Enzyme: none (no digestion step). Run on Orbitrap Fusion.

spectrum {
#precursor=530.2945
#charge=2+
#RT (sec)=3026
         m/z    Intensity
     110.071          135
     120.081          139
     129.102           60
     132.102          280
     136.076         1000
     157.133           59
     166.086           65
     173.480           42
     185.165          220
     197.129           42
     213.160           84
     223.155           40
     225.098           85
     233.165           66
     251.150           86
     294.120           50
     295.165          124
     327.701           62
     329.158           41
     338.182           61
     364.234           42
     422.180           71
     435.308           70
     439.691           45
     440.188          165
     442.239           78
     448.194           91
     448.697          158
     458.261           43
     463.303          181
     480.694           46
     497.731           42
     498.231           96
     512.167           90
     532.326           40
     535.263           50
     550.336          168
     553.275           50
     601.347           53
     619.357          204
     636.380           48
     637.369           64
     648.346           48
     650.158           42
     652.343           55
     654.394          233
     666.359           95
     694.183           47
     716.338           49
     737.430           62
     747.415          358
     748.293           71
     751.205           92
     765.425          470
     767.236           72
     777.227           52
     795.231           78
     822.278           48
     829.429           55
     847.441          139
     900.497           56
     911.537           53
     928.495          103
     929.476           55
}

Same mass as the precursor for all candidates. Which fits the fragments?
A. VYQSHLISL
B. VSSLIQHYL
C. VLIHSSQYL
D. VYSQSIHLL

Which one? C, VLIHSSQYL. Count of matched b and y ions: 2 for A, 4 for B, 9 for C and 2 for D.

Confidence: 0.99
Fragment annotation:
ion	m/z
y1	132.102
y2	295.165
y7	847.441
b2	213.160
b4	463.303
b5	550.336
b6	637.369
b7	765.425
b8	928.495
y6-H2O	716.338
y7-H2O	829.429
b5-H2O	532.326
b6-H2O	619.357
b7-H2O	747.415
a2	185.165
a4	435.308
a7	737.430
a8	900.497
internal-IH-CO	223.155
internal-HS	225.098
internal-IH	251.150
internal-IHS	338.182
internal-LIH	364.234
internal-HSSQ	440.188
immonium H	110.071
immonium Y	136.076